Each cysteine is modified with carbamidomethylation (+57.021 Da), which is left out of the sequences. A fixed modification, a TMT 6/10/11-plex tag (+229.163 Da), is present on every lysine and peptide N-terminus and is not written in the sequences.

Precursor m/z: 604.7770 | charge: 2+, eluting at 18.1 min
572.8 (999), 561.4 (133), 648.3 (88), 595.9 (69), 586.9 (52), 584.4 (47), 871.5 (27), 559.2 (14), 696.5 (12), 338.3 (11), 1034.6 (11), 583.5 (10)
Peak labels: {"338.3": "y2 +YR", "648.3": "y4 +YM[+15.9949]", "561.4": "b3 +SED", "871.5": "b5 +YM[+15.9949]", "595.9": "precursor-H2O(2+)"}
Best hit: SEDYM[+15.9949]YR (confident, 99%)
Calculated monoisotopic mass: 1207.5382 Da
Mass error: +1.0 ppm
Share of listed intensity explained: 22%
Bond coverage: 2 of 6
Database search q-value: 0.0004
Stretches of unproven order: S1-D3, Y4-M5, Y6-R7

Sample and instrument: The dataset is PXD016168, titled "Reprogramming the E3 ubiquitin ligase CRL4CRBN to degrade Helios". The sample is from Homo sapiens. Sample conditions: run type: fraction series; strain: Jurkat; material: cells; health: T-cell acute lymphoblastic leukemia cell line; time: 4 hours; tmt channels: vehicle (DMSO) x3, ALV1 1 µM, ALV2 1 µM; fraction: 18. Protease: trypsin. Acquisition: CID on Orbitrap Fusion Lumos. Fragment masses are of low resolution, good to about 0.5 m/z.